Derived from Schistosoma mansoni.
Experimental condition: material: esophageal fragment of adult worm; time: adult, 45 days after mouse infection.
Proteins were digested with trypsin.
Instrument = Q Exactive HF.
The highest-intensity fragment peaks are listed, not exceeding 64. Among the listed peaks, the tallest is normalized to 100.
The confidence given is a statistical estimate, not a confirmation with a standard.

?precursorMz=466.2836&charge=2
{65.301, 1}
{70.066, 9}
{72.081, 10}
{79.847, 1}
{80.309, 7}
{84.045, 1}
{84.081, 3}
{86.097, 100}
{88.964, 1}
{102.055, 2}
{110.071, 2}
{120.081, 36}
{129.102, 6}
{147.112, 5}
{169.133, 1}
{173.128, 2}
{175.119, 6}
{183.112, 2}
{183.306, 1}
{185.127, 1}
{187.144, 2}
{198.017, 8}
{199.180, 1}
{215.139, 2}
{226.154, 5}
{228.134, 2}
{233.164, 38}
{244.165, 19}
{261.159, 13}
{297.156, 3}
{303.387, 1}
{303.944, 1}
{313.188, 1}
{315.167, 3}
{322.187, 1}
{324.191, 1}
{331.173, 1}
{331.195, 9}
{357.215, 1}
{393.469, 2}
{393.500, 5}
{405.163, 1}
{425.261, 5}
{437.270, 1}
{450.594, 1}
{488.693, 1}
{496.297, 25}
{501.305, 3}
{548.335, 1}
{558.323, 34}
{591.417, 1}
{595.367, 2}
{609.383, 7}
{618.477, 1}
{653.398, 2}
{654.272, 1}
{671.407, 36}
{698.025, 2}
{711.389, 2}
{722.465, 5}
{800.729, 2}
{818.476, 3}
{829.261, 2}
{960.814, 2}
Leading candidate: LFIGGLSPK
Probability correct: 99%
Chemical formula: C45H74N10O11
Monoisotopic mass: 930.5539 Da
Precursor mass error: -1.3 ppm
Share of listed intensity explained: 71%
Species: Schistosoma mansoni
Observed mass: 930.553 Da
Stretches of unproven order: G5-L6
Explained peaks:
- 147.112: y1
- 244.165: y2
- 331.195: y3
- 501.305: y5
- 558.323: y6
- 671.407: y7
- 818.476: y8
- 261.159: b2
- 129.102: y1-H2O
- 226.154: y2-H2O
- 313.188: y3-H2O
- 653.398: y7-H2O
- 233.164: a2
- 228.134: internal IGG
- 315.167: internal GGLS
- 70.066: P immonium
- 84.081: K-NH3 immonium
- 86.097: L/I immonium
- 120.081: F immonium